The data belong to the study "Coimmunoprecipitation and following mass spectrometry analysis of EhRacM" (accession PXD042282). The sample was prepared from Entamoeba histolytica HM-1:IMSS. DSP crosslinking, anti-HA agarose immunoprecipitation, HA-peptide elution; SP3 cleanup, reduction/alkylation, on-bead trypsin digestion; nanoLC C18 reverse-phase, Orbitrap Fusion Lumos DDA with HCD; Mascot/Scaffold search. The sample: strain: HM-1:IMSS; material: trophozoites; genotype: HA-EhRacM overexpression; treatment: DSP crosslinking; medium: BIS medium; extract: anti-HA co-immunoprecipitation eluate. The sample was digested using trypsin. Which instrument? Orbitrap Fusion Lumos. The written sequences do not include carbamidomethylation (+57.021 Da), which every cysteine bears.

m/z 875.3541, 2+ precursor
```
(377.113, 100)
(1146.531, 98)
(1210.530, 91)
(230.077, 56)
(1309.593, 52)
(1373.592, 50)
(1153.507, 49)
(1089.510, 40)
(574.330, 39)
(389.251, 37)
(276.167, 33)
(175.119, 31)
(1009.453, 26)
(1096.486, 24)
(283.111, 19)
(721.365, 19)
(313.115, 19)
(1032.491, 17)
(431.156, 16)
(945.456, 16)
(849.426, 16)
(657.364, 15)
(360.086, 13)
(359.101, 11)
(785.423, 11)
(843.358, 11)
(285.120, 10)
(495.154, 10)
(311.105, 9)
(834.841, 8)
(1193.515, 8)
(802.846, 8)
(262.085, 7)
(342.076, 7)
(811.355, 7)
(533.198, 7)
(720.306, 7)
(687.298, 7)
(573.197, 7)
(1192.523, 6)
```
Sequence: DNM(ox)YGGSCQM(ox)GQLTR
Assignment confidence: 0.99
Alternative assignments: none
Mods: oxidation on M3 and oxidation on M10 | Bond coverage: 12 of 14 | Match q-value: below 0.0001 | From protein: Acid phosphatase, putative (EHI_146950, C4M8S6) | Location: 96-110 | Organism: Entamoeba histolytica | Observed mass: 1748.694 Da
Fragment ions: 377.113 [b3]; 1146.531 [y11-CH4SO]; 1210.530 [y11]; 230.077 [b2]; 1309.593 [y12-CH4SO]; 1373.592 [y12]; 1153.507 [y10]; 1089.510 [y10-CH4SO]; 574.330 [y5]; 389.251 [y3]; 276.167 [y2]; 175.119 [y1]; 1009.453 [y8]; 1096.486 [y9]; 283.111 [M(ox)Y-CO internal]; 721.365 [y6]; 313.115 [b3-CH4SO]; 1032.491 [y9-CH4SO]; 945.456 [y8-CH4SO]; 849.426 [y7]; 657.364 [y6-CH4SO]; 360.086 [b3-NH3]; 359.101 [b3-H2O]; 785.423 [y7-CH4SO]; 843.358 [p-CH4SO++]; 311.105 [M(ox)Y internal]; 262.085 [NM(ox) internal]; 533.198 [b5-CH4SO]; 687.298 [y12++]; 1192.523 [y11-H2O]